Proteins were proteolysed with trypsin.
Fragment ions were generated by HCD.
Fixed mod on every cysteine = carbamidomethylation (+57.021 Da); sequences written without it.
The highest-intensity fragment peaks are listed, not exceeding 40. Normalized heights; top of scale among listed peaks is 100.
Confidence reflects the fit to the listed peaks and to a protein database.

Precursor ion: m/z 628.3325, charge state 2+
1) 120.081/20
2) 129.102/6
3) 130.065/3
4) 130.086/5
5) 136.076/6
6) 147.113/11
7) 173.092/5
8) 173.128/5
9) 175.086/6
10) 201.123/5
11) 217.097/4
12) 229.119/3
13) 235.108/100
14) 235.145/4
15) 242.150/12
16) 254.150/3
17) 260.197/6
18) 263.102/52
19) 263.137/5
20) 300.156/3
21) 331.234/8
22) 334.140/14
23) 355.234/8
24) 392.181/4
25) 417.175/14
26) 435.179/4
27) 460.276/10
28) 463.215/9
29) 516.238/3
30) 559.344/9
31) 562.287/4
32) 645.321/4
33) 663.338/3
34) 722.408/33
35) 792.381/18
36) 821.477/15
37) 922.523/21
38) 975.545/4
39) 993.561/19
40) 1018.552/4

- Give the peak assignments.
  147.113 (y1 +K), 260.197 (y2 +I), 331.234 (y3 +A), 460.276 (y4 +E), 559.344 (y5 +V), 722.408 (y6 +Y), 821.477 (y7 +V), 922.523 (y8 +T), 993.561 (y9 +A), 263.102 (b2 +DF), 334.140 (b3 +A), 129.102 (y1-H2O), 130.086 (y1-NH3), 975.545 (y9-H2O), 417.175 (b4-H2O), 235.108 (a2), 173.092 (internal-AT), 173.128 (internal-TV-CO), 201.123 (internal-TV), 229.119 (internal-VE), 235.145 (internal-VY-CO), 263.137 (internal-VY), 300.156 (internal-VEA), 392.181 (internal-YVE), 463.215 (internal-YVEA), 120.081 (imm(F)), 136.076 (imm(Y))

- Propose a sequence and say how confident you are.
  DFATVYVEAIK, probability 0.99

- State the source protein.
  Apolipoprotein A-I (APOA1, P15497, Bos taurus), residues 36 to 46.

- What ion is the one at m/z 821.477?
  The peak at m/z 821.477 comes from y7, that is, the last 7 residues (VYVEAIK), charge 1+.